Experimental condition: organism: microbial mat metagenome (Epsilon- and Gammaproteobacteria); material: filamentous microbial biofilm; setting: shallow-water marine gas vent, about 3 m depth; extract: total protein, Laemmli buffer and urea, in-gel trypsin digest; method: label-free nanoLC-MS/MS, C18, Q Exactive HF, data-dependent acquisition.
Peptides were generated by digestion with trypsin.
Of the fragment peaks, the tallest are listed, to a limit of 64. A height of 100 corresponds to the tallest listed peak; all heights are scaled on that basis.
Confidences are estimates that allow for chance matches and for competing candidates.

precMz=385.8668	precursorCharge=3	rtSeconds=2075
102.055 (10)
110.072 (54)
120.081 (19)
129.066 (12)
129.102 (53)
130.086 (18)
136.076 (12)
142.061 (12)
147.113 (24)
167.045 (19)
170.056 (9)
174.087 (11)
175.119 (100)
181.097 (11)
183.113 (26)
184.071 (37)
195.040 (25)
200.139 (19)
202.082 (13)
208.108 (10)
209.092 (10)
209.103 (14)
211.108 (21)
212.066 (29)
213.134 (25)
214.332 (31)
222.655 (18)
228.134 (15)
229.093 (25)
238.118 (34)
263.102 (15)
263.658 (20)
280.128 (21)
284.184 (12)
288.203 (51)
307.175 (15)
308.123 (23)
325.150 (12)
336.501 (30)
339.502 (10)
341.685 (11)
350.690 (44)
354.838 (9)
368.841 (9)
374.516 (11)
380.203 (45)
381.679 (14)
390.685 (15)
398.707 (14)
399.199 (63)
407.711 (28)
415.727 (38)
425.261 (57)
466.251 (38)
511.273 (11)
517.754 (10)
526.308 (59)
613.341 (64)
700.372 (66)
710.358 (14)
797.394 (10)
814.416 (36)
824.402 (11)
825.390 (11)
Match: NNLNSSTHIR - 99%
Modifications: none | Calculated monoisotopic mass: 1154.5792 Da | Precursor mass error: -0.6 ppm | Share of listed intensity explained: 54% | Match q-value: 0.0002 | Measured neutral mass: 1154.579 Da | Residues the ladder does not order: none
Peak identities: imm. H at 110.072, internal-NS-CO at 174.087, y1 at 175.119, internal-NS-H2O at 184.071, internal-NL-CO at 200.139, internal-NS at 202.082, b2-NH3 at 212.066, y3^2 at 213.134, internal-NL at 228.134, b2 at 229.093, y4^2 at 263.658, y2 at 288.203, y5^2 at 307.175, b3-NH3 at 325.150, y6-H2O^2 at 341.685, y6^2 at 350.690, y7-H2O^2 at 398.707, y7-NH3^2 at 399.199, y7^2 at 407.711, y3 at 425.261, y4 at 526.308, y5 at 613.341, y6 at 700.372, y7-NH3 at 797.394, y7 at 814.416